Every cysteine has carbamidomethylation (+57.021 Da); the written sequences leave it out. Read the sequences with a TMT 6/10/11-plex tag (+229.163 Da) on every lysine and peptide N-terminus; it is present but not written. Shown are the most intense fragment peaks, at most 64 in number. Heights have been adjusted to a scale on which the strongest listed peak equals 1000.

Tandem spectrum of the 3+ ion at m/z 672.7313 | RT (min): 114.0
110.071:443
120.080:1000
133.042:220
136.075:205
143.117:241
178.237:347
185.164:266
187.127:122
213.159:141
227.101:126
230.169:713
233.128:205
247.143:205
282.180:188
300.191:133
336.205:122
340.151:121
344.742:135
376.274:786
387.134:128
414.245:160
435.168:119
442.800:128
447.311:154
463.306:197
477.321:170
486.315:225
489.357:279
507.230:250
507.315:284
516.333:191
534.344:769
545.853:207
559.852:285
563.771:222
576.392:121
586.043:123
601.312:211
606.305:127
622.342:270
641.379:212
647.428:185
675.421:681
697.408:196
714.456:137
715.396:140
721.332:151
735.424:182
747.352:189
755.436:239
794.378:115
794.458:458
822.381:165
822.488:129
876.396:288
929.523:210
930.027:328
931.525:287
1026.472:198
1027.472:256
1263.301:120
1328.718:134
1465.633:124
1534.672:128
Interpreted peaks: 376.274 -> y1; 507.315 -> y2; 622.342 -> y3; 735.424 -> y4; 1328.718 -> y9; 344.742 -> b2(2+); 442.800 -> b4(2+); 486.315 -> b5(2+); 559.852 -> b6(2+); 641.379 -> b7(2+); 755.436 -> b9(2+); 120.080 -> imm. F; 136.075 -> imm. Y; 230.169 -> whole tag
Best hit: TKPVSFYLDMK - 99%
Formula: C86[13C]12H157N16[15N]3O23S
Error: -0.7 ppm
Matched intensity: 31%
Bonds covered: 8 of 10
From protein: Alanine--glyoxylate aminotransferase (AGXT, P41689)
Protein positions: 257-267
Protein's organism: Felis catus
Measured neutral mass: 2015.172 Da
Order not shown by the fragments: T1-K2, P3-V4

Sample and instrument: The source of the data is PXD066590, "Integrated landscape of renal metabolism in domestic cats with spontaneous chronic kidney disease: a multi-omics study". Sample organism: Felis catus. Sample conditions: material: kidney cortex. Proteolysis: trypsin. The experiment used Orbitrap Fusion Lumos as its mass spectrometer.